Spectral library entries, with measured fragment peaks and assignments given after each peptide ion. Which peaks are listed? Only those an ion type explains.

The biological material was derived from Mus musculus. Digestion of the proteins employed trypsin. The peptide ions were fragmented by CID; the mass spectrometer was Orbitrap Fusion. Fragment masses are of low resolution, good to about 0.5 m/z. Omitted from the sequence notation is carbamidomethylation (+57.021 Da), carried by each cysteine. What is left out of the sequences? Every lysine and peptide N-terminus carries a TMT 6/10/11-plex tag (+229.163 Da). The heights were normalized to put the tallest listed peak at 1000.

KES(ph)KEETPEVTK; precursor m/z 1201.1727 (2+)
802.57 : 59 "y5";
886.74 : 36 "y6-NH3";
1152.12 : 1000 "p-H3PO4²⁺";
1161.53 : 29 "y8";
1162.61 : 27 "y8 iso1";
1240.82 : 21 "b4";
1271.92 : 12 "b5-H3PO4";
1502.00 : 13 "b7-H3PO4";
1519.04 : 20 "y9"
ID confidence: probable, 95%

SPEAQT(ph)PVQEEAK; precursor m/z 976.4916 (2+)
376.27 : 16 "y1";
447.40 : 35 "y2";
543.41 : 53 "b3";
576.63 : 75 "y3";
705.39 : 31 "y4";
742.41 : 62 "b5";
818.40 : 26 "y12²⁺";
825.45 : 453 "b6-H3PO4";
826.43 : 46 "b6-H3PO4 iso1";
927.63 : 1000 "p-H3PO4²⁺";
967.48 : 112 "p-H2O²⁺";
1029.61 : 578 "y7";
1030.75 : 73 "y7 iso1";
1119.58 : 32 "b8";
1149.61 : 15 "b9-H3PO4";
1311.76 : 38 "y10-H3PO4";
1376.65 : 21 "b10";
1409.57 : 35 "y10";
1576.59 : 28 "b12";
1635.67 : 25 "y12"
ID confidence: secure, 99%